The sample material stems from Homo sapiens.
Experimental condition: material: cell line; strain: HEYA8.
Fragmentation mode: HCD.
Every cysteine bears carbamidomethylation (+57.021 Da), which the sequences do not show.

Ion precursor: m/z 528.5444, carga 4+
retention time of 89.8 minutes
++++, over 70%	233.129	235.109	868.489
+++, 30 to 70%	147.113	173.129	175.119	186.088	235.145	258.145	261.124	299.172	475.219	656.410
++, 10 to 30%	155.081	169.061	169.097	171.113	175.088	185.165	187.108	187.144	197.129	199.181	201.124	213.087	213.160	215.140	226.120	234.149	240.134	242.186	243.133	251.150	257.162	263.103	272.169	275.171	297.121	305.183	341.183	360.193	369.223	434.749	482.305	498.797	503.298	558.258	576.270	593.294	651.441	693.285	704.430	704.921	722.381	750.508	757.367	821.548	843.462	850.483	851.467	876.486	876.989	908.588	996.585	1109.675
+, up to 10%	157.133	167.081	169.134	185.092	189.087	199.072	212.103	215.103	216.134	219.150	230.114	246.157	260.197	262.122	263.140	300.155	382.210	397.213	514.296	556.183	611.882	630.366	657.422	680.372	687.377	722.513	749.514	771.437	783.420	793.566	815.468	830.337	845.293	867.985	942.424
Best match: PYVDTQGQLIKPDKPNGIK
Probability correct: 99%
Molecular formula: C95H155N25O29; Bonds covered: 13 of 18; Observed mass: 2110.148 Da
Matched peaks:
868.489 y8
233.129 a2
147.113 y1
261.124 b2
475.219 b4
656.410 y6
299.172 internal GQL
996.585 y9
360.193 b3
558.258 b5-H2O
341.183 internal KPD
851.467 y8-NH3
850.483 y8-H2O
242.186 y2-H2O
876.989 y16++ isotope
576.270 b5
434.749 y8++
498.797 y9++
876.486 y16++
1109.675 y10
771.437 y7
216.134 y4++
260.197 y2
611.882 y11++
382.210 internal PNGI
783.420 b14-H2O++